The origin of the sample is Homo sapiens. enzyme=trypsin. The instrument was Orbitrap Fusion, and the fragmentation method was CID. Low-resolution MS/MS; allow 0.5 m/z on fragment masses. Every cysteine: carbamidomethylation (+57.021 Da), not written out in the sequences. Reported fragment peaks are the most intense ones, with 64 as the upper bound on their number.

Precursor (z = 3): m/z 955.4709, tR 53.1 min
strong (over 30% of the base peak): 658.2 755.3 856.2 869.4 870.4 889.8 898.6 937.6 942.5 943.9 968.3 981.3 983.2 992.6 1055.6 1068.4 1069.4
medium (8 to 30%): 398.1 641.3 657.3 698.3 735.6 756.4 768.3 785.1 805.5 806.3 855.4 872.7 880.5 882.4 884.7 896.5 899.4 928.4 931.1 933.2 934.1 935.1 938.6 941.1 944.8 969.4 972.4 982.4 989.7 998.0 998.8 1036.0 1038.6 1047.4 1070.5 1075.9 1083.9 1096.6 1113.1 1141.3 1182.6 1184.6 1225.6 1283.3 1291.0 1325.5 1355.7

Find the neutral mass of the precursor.
Mass (neutral) 2863.391 Da, computed as (m/z − 1.00728) × 3.

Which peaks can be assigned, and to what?
| m/z | ion |
|---|---|
| 398.1 | y3 |
| 641.3 | y5 or b7 |
| 698.3 | y6 |
| 755.3 | y7 |
| 756.4 | y7+i |
| 785.1 | b16^2 |
| 855.4 | y16^2 |
| 869.4 | y8 |
| 870.4 | y8+i |
| 882.4 | b9 |
| 898.6 | b18^2 |
| 942.5 | y18^2 |
| 968.3 | y9 |
| 969.4 | y9+i |
| 981.3 | b10 |
| 982.4 | b10+i |
| 998.8 | b20^2 |
| 1055.6 | b21^2 |
| 1068.4 | b11 |
| 1069.4 | y10 |
| 1070.5 | y10+i |
| 1083.9 | b22^2 |
| 1141.3 | b24^2 |
| 1182.6 | y11 |
| 1291.0 | b26^2 |
| 1325.5 | b14 |
| 1355.7 | b27^2 |

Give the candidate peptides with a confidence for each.
1) SGK[Label:13C(6)15N(2)]GDSTLQVSSGLNENLTVNGGGWNEK[Label:13C(6)15N(2)]: 0.99

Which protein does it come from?
Protein LYRIC (MTDH, Q86UE4), residues 262 to 289.